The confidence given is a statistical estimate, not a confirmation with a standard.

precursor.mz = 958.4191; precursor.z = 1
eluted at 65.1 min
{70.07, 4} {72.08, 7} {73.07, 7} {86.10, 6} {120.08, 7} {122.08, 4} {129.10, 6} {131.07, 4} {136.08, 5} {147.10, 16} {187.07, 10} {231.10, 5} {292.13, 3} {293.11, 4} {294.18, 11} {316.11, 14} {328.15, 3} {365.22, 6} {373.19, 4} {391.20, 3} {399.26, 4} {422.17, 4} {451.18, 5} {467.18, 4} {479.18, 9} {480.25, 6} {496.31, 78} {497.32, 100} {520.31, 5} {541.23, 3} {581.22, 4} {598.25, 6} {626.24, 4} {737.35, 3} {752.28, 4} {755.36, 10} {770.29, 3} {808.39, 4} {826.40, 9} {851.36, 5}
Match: GEEYFGSVA
Posterior probability: 99%
Modified residues: none; Theoretical neutral mass: 957.4080 Da; Error: +4.0 ppm; Explained intensity: 20%; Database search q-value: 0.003; Order not fixed by the main ion series: G1-E2, G6-A9
Ions assigned:
72.08	imm. V
120.08	imm. F
136.08	imm. Y
187.07	b2
316.11	b3
451.18	a4
479.18	b4
480.25	y5
598.25	a5
626.24	b5
752.28	b7-H2O
851.36	b8-H2O

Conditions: The sample comes from Homo sapiens. Conditions of this sample: strain: HMy2.C1R transfected with HLA-B*40:02; material: B lymphoblastoid cells; extract: HLA class I-bound peptides (W6/32 immunoaffinity, acid elution). Proteolytic digestion was not part of the sample preparation. Instrument and fragmentation method: Q Exactive, HCD.